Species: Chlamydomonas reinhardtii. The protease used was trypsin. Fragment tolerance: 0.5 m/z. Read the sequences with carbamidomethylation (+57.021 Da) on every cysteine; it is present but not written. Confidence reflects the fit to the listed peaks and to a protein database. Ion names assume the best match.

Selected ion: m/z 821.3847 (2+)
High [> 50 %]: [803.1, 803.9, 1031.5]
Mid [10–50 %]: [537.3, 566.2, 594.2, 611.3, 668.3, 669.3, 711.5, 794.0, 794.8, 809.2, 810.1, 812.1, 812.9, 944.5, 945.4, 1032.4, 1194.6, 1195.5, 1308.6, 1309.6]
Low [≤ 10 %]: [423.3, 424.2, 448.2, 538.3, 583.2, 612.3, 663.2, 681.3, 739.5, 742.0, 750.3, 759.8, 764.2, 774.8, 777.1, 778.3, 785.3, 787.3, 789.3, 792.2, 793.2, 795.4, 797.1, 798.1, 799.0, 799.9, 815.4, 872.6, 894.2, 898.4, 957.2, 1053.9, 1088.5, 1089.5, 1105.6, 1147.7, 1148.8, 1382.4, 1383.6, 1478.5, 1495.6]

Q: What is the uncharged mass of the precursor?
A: The value is 1640.755 Da, the product of (m/z − 1.00728) and 2.

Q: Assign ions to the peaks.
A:
| m/z | ion |
|---|---|
| 423.3 | y3 |
| 537.3 | y4 |
| 668.3 | y5 |
| 815.4 | y6 |
| 944.5 | y7 |
| 1031.5 | y8 |
| 1194.6 | y9 |
| 1308.6 | y10 |
| 711.5 | y11(2+) |
| 448.2 | b4 |
| 611.3 | b5 |
| 1382.4 | b11 |
| 1495.6 | b12 |
| 594.2 | b5-NH3 |
| 681.3 | b6-NH3 |
| 1088.5 | b9-NH3 |
| 583.2 | a5 |
| 812.1 | p-H2O(2+) |
| 538.3 | y4 isotope |
| 612.3 | b5 isotope |
| 945.4 | y7 isotope |
| 1032.4 | y8 isotope |
| 1195.5 | y9 isotope |
| 1309.6 | y10 isotope |
| 1383.6 | b11 isotope |

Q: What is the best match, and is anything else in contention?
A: YGLNYSEFMNYLK (confident)